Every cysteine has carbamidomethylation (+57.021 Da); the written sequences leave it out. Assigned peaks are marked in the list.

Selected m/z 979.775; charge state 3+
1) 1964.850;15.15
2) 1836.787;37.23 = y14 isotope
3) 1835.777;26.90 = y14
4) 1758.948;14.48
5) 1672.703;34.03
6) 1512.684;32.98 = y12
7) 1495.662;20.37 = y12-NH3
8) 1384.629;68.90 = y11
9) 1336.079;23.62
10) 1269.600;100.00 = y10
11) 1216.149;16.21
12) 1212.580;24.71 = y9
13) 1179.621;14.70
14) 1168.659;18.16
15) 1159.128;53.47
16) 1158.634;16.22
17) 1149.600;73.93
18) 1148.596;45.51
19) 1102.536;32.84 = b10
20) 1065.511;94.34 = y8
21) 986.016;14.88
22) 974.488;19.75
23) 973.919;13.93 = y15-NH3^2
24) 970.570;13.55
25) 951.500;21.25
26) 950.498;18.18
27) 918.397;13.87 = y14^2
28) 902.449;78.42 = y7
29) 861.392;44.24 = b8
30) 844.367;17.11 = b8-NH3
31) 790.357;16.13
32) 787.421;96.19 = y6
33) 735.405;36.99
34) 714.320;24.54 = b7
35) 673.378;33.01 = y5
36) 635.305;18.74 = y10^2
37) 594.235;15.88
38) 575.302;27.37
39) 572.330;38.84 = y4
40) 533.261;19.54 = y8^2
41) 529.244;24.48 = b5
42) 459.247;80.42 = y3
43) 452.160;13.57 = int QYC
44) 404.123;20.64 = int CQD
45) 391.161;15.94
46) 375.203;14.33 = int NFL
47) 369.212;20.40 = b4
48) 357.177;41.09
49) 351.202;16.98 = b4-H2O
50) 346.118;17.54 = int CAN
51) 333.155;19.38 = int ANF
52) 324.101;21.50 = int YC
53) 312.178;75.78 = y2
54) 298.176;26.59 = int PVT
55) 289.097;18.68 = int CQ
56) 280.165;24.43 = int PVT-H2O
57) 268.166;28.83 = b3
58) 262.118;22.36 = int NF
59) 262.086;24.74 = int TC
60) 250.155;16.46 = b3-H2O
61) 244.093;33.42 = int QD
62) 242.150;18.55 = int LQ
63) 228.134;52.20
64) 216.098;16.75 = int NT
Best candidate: APVTCANFLQYCQDGFYDNTLFHR (99%)
Modified residues: only the fixed ones
Molecular formula: C131H185N35O39S2
Calculated monoisotopic mass: 2936.3010 Da
Backbone bonds with an ion: 17 of 23
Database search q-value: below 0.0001
Neutral mass: 2936.303 Da
Order taken from the database: A1-V3, A6-N7, L9-Q10, Y11-C12, H23-R24
Likely co-fragmented peptide: INEFNPTADRPFVLGLPTGGTPLNTYK, 3+, precursor 978.18. Ions: 228.134 (b2) | 357.177 (b3) | 735.405 (y6) | 950.498 (y9) | 1148.596 (y11)

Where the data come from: Source organism: Aliivibrio salmonicida LFI1238. Experimental condition: strain: LFI1238; medium: minimal medium with 1% beta-chitin as sole carbon source; time: mid-exponential phase. For digestion, trypsin was used. Instrument used: Q Exactive. Fragmentation used: HCD.